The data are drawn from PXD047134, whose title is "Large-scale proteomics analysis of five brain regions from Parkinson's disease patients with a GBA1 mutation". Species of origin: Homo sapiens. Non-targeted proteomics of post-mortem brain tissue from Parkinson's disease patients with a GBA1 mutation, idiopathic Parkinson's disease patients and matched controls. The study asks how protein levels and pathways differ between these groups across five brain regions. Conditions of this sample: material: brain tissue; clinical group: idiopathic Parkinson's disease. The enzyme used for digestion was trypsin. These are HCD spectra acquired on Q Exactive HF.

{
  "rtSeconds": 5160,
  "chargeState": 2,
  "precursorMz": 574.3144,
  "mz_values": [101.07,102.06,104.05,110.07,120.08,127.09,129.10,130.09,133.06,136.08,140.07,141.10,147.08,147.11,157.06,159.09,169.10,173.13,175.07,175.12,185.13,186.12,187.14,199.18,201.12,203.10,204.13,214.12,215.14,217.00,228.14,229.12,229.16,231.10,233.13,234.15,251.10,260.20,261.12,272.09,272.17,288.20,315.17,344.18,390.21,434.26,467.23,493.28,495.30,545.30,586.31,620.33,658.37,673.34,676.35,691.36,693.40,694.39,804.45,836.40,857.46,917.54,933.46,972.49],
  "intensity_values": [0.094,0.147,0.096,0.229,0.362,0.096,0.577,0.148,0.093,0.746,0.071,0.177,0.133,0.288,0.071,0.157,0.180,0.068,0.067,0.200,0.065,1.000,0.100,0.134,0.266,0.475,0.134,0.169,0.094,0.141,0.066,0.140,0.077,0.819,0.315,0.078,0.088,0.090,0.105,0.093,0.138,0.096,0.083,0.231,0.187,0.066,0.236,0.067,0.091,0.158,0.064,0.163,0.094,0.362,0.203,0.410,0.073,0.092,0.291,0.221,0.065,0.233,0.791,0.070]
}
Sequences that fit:
* TELLAADSLSK [high, 99%]
PTMs: none
Elemental formula: C49H86N12O19
Intensity explained: 30%
Backbone bonds with an ion: 7 of 10
From protein: Diacylglycerol lipase-alpha (DAGLA, Q9Y4D2)
Protein's organism: Homo sapiens
Order not shown by the fragments: T1-E2, A6-D7, S8-L9
Fragment annotation: Imm-E at 102.06; y1-H2O at 129.10; y1-NH3 at 130.09; y1 at 147.11; a2 at 203.10; b2 at 231.10; y2 at 234.15; b3 at 344.18; y4 at 434.26; y6 at 620.33; y7 at 691.36; y8 at 804.45; y9 at 917.54